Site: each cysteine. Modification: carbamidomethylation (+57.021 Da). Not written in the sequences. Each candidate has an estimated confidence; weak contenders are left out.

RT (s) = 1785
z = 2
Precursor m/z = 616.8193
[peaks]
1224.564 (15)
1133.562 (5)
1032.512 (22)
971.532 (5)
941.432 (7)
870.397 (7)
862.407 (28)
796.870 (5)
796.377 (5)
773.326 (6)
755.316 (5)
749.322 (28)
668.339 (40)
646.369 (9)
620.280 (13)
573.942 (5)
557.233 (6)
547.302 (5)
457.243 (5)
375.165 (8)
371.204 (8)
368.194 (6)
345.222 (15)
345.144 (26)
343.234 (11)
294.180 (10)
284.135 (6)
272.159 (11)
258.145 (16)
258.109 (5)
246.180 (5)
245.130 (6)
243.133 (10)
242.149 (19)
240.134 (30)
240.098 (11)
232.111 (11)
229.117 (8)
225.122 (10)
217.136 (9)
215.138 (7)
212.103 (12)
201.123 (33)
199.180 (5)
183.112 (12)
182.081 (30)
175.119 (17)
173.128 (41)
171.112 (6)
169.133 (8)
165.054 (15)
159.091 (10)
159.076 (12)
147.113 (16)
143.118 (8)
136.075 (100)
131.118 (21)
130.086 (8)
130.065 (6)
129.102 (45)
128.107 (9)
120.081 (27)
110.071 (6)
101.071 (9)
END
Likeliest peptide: VTGLLECDGIR [high]
Monoisotopic mass: 1231.6231 Da
Error: +0.8 ppm
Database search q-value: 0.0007
Peak assignments: a2+ = 173.128; y1+ = 175.119; b2-H2O+ = 183.112; b2+ = 201.123; b3-H2O+ = 240.134; b3+ = 258.145; int(TGL) = 272.159; y3+ = 345.222; y6++ = 375.165; y5+ = 620.280; y6+ = 749.322; y7+ = 862.407; b8-H2O+ = 870.397; y9+ = 1032.512; y10+ = 1133.562
Likely interfering peptide: IQQEKPWASDPNYFK, 3+, precursor 617.64. Ions: y1+ = 147.113; b2+ = 242.149; y2+ = 294.180; y3+ = 457.243; y5+ = 668.339; y8+ = 941.432; y10+ = 1224.564

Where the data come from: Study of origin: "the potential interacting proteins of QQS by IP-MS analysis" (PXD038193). Sampled organism(s): Arabidopsis thaliana. The sample: material: anthers; time: flower stage 12-15; genotype: QQS overexpression (35S:QQS-Flag); extract: anti-FLAG immunoprecipitation. Protein cleavage by trypsin. Instrument and fragmentation method: LTQ, HCD.